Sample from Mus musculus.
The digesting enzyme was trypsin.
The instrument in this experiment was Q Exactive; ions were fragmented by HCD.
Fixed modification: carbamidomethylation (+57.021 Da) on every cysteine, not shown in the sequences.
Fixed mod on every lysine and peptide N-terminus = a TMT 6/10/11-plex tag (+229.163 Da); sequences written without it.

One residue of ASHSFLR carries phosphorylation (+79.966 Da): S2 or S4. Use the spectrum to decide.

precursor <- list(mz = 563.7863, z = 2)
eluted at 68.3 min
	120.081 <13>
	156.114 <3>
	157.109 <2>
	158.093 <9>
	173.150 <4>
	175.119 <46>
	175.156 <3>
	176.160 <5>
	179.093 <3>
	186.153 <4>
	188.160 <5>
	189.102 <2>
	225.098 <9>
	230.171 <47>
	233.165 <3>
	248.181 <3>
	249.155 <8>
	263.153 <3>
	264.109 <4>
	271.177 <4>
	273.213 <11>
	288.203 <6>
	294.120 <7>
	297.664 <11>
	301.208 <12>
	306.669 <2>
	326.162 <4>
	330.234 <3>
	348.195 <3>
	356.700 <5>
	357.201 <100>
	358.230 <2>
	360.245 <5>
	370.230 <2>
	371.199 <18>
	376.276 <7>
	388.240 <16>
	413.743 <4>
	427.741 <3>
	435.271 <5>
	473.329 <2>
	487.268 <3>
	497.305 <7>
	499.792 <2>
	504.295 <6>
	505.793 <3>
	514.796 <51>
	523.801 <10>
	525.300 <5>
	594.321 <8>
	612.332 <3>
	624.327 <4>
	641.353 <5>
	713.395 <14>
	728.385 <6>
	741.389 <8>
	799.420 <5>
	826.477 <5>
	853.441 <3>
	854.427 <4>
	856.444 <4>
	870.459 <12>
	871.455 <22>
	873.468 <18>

The site that agrees with b2 at 388.240 and b3 at 525.300 is S4 and not S2. The location is S4: ASHS[Phospho]FLR.

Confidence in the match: 0.99
Fragment ions: 514.796 (precursor-H3PO4^2+), 230.171 (tag ion), 175.119 (y1), 371.199 (b5-H3PO4^2+), 388.240 (b2), 120.081 (Imm-F), 301.208 (b1), 273.213 (a1), 297.664 (b4-H3PO4^2+), 158.093 (y1-NH3), 225.098 (int. SH), 594.321 (b4-H3PO4), 741.389 (b5-H3PO4), 497.305 (a3), 288.203 (y2), 728.385 (y6-H3PO4), 504.295 (y4-H3PO4), 641.353 (y5-H3PO4), 360.245 (a2), 435.271 (y3), 525.300 (b3), 271.177 (y2-NH3), 427.741 (b6-H3PO4^2+), 370.230 (b2-H2O), 157.109 (y1-H2O)